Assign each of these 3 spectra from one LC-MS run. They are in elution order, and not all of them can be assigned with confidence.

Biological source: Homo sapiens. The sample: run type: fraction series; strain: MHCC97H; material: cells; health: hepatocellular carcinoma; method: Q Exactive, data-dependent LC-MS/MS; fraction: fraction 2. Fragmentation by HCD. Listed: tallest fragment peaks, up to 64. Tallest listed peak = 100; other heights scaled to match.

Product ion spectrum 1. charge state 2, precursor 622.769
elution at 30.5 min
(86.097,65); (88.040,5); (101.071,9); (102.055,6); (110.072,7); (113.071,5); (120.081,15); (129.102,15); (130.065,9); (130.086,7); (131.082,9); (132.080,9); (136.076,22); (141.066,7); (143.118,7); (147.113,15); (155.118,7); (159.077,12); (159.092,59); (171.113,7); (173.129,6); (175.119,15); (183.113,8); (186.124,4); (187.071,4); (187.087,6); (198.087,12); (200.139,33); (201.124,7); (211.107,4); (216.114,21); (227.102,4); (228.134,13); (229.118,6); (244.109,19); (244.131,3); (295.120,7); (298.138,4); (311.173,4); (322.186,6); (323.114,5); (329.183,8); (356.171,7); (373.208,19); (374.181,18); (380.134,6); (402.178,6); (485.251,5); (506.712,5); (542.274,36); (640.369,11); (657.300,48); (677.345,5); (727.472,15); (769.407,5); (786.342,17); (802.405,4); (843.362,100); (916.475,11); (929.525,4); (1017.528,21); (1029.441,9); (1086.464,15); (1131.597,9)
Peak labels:
| m/z | ion |
|---|---|
| 175.119 | y1 |
| 322.186 | y2 |
| 485.251 | y3 |
| 542.274 | y4 |
| 657.300 | y5 |
| 786.342 | y6 |
| 843.362 | y7 |
| 1029.441 | y8 |
| 1086.464 | y9 |
| 159.077 | b2 |
| 402.178 | b4 |
| 506.712 | y8-NH3²⁺ |
| 141.066 | b2-H2O |
| 198.087 | b3-H2O |
| 131.082 | a2 |
| 374.181 | a4 |
| 187.071 | GE internal |
| 216.114 | GW-CO internal |
| 244.109 | GW internal |
| 102.055 | imm. E |
| 120.081 | imm. F |
| 136.076 | imm. Y |
| 159.092 | imm. W |
Candidate peptides:
- GTGWGEN(deam)GYFR	confident, 99%

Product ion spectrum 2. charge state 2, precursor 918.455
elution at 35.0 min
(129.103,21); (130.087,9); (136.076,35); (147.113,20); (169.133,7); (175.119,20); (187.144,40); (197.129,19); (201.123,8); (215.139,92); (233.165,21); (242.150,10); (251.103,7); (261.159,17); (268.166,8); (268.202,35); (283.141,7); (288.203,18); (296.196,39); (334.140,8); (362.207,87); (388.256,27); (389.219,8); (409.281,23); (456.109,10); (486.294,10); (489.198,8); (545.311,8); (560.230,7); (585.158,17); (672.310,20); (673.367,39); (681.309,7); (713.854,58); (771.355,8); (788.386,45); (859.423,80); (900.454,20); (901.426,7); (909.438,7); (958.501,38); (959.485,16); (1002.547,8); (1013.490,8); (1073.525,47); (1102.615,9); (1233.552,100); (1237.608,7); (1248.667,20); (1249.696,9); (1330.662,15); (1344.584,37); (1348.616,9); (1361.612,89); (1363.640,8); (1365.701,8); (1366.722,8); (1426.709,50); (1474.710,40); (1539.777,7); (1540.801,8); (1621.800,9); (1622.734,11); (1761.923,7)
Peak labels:
| m/z | ion |
|---|---|
| 175.119 | y1 |
| 288.203 | y2 |
| 545.311 | y4 |
| 673.367 | y5 |
| 788.386 | y6 |
| 859.423 | y7 |
| 958.501 | y8 |
| 1073.525 | y9 |
| 1233.552 | y10 |
| 1361.612 | y11 |
| 681.309 | y11²⁺ |
| 1474.710 | y12 |
| 215.139 | b2 |
| 362.207 | b3 |
| 771.355 | y6-NH3 |
| 1344.584 | y11-NH3 |
| 672.310 | y11-H2O²⁺ |
| 197.129 | b2-H2O |
| 187.144 | a2 |
| 909.438 | prec-H2O²⁺ |
| 233.165 | LF-CO internal |
| 242.150 | IQ internal |
| 261.159 | LF internal |
| 389.219 | FIQ internal |
Candidate peptides:
- TLFIQC(cam)DVADQQQ(deam)LR	tentative, 55%
- TLFIQC(cam)DVADQQ(deam)QLR	doubtful, 30%
- TLFIQC(cam)DVADQ(deam)QQLR	doubtful, 10%
Too few site-determining ions to place the modification firmly.

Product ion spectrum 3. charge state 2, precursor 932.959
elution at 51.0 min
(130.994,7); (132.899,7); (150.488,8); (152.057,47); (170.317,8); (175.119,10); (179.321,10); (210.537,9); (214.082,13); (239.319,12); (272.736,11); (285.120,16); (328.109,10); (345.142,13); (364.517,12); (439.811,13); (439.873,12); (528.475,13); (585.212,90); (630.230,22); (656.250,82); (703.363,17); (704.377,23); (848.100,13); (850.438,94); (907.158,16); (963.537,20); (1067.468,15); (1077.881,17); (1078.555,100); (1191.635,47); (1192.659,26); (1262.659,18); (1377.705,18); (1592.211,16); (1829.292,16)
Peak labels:
| m/z | ion |
|---|---|
| 175.119 | y1 |
| 703.363 | y6 |
| 850.438 | y7 |
| 963.537 | y8 |
| 1078.555 | y9 |
| 1191.635 | y10 |
| 1262.659 | y11 |
| 1377.705 | y12 |
| 585.212 | b5-NH3 |
| 656.250 | b6-NH3 |
| 345.142 | TQD internal |
Candidate peptides:
- QETQDALDIFANETLR via the M+1 peak	fairly confident, 90%